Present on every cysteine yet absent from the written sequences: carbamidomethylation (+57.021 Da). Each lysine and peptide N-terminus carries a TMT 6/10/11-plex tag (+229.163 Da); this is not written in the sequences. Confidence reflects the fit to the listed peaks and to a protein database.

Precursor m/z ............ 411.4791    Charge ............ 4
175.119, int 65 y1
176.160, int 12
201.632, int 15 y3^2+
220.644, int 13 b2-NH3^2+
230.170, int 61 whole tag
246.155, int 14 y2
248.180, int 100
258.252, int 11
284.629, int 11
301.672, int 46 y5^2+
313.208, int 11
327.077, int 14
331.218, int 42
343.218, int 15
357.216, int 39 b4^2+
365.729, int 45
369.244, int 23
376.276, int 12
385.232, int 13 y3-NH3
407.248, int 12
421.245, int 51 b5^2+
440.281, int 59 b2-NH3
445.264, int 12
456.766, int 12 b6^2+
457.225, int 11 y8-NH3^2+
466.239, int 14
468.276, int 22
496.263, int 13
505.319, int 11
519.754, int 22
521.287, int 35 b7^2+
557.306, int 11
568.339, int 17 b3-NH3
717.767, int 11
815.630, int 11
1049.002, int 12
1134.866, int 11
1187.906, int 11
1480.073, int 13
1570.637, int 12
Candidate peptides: {"RAQQQAEAERAR": 0.99}
Precursor error: +0.7 ppm
Matched intensity: 48%
Backbone bonds with an ion: 7 of 11
Protein: Plectin (PLEC, Q15149)
Protein positions: 1750-1761
Species: Homo sapiens
Precursor neutral mass: 1641.887 Da
Order not fixed by the main ion series: R1-Q4, A8-E9

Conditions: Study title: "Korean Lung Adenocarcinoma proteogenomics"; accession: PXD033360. Source species: Homo sapiens. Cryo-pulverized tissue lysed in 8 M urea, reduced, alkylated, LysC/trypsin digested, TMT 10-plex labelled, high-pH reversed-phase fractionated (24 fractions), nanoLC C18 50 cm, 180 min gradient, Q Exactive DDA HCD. Sample details: material: lung tissue; clinical group: never-smoker lung adenocarcinoma without EGFR or ALK alteration; extract: tryptic peptides, high-pH reversed-phase fraction, global proteome; fraction: 12. Proteins were proteolysed with trypsin. For these measurements the instrument was Q Exactive and fragmentation was done by HCD.